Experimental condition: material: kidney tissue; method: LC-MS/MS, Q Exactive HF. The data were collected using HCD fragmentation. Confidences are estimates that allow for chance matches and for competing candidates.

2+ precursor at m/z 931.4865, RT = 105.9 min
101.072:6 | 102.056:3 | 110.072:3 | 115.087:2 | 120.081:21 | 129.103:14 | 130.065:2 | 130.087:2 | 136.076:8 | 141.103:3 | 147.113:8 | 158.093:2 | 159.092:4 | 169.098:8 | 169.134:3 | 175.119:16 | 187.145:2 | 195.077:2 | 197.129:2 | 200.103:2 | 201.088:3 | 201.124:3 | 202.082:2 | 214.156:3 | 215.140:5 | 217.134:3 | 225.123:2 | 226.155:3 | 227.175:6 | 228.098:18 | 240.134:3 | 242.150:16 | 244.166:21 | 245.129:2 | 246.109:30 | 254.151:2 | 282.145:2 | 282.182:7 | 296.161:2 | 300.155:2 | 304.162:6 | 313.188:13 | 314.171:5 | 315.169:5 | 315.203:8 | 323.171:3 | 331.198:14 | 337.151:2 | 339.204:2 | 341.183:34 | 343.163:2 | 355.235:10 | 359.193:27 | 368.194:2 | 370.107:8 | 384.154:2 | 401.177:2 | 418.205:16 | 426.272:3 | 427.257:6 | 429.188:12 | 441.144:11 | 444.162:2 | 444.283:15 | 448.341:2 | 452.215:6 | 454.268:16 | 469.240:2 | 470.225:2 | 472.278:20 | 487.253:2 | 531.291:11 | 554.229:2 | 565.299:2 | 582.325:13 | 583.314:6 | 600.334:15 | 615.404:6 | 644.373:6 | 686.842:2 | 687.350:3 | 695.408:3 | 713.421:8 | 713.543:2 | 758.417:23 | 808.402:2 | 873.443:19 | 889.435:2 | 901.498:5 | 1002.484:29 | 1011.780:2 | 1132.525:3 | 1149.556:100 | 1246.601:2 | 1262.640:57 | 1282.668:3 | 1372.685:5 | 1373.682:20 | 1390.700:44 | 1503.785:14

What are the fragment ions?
[(175.119, "y1"), (304.162, "y2"), (418.205, "y3"), (531.291, "y4"), (644.373, "y5"), (758.417, "y6"), (873.443, "y7"), (1002.484, "y8"), (1149.556, "y9"), (1262.640, "y10"), (1390.700, "y11"), (1503.785, "y12"), (246.109, "b3"), (359.193, "b4"), (472.278, "b5"), (600.334, "b6"), (713.421, "b7"), (158.093, "y1-17"), (401.177, "y3-17"), (1132.525, "y9-17"), (1372.685, "y11-18"), (1373.682, "y11-17"), (686.842, "y11-18^2"), (228.098, "b3-18"), (341.183, "b4-18"), (454.268, "b5-18"), (582.325, "b6-18"), (583.314, "b6-17"), (695.408, "b7-18"), (331.198, "a4"), (444.283, "a5"), (187.145, "internal TL-28"), (197.129, "internal TL-18"), (214.156, "internal LQ-28"), (215.140, "internal TL"), (227.175, "internal LL"), (242.150, "internal LQ"), (343.163, "internal DNL"), (355.235, "internal LLQ"), (101.072, "Imm-Q"), (102.056, "Imm-E"), (120.081, "Imm-F"), (687.350, "y11-18^2 iso1")]

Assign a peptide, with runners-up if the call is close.
* SGTLLQIFEDNLLNER (99%)